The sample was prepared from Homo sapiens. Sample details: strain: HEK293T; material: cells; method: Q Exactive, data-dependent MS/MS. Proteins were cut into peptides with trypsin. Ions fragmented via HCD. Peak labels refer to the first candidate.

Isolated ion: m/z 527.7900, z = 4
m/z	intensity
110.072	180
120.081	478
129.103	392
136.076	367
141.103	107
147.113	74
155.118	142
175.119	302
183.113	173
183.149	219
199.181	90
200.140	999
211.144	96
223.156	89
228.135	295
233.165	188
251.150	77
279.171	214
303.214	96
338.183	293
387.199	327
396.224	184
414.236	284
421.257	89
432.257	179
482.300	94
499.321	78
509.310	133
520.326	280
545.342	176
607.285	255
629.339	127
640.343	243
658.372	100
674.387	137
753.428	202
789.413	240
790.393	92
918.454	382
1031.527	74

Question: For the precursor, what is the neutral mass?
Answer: 2107.131 Da, the result of (m/z minus 1.00728) times 4.

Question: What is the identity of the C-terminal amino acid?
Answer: It is lysine (K).

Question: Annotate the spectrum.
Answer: y1 = 147.113, y2 = 303.214, y3 = 432.257, y4 = 545.342, y5 = 674.387, y6 = 789.413, y7 = 918.454, b2 = 228.135, y1-H2O = 129.103, a2 = 200.140, internal PREEK = 640.343

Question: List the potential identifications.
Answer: NIIPREEKPIEDEIERK
P(correct): 0.99

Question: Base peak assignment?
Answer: The peak at m/z 200.140 comes from a2, that is, the first 2 residues (NI), charge 1+, minus CO.

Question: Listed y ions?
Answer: y1, y2, y3, y4, y5, y6 and y7.

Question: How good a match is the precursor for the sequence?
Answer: The calculated value is m/z 527.7891, and the resulting error is +1.7 ppm.